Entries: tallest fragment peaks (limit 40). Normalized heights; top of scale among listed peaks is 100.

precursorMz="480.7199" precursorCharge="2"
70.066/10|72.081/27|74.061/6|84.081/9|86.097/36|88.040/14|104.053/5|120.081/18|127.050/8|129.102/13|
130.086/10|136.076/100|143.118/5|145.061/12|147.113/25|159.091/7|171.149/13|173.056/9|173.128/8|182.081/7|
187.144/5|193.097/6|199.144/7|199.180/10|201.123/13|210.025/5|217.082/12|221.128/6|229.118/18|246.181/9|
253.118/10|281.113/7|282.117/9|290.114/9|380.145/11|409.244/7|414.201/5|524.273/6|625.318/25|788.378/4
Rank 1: DGYTDYVK
Match probability: 99%
Runners-up: n/a
PTMs: none
Formula: C43H61N9O16
Error: +1.7 ppm
Explained intensity: 58%
Backbone bonds with an ion: 6 of 7
From protein: Glutamate dehydrogenase (PLOB_00042799, A0ABN8N156)
Observed mass: 959.425 Da
Peak identities:
  72.08 immonium V
  74.06 immonium T
  84.08 immonium K-NH3
  88.04 a1+
  129.10 y1-H2O+
  130.09 y1-NH3+
  136.08 immonium Y
  145.06 a2+
  147.11 y1+
  173.06 b2+
  217.08 internal TD
  246.18 y2+
  380.15 internal YTD
  409.24 y3+
  414.20 y7-H2O++
  524.27 y4+
  625.32 y5+
  788.38 y6+

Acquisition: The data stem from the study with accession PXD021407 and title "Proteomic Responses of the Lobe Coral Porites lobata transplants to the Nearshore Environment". This sample is of Porites lobata origin. Coral host S9 fraction in 6 M urea, centrifuged to remove zooxanthellae; reduced, alkylated, trypsin-digested; nanoLC C18 (5-35% acetonitrile, 90 min) on Q Exactive, top-20 DDA, triplicate injections, QC every 5th injection. Sample details: material: coral fragment; extract: host S9 post-mitochondrial protein fraction, tryptic digest. The digest was prepared with trypsin. Setup: Q Exactive, HCD.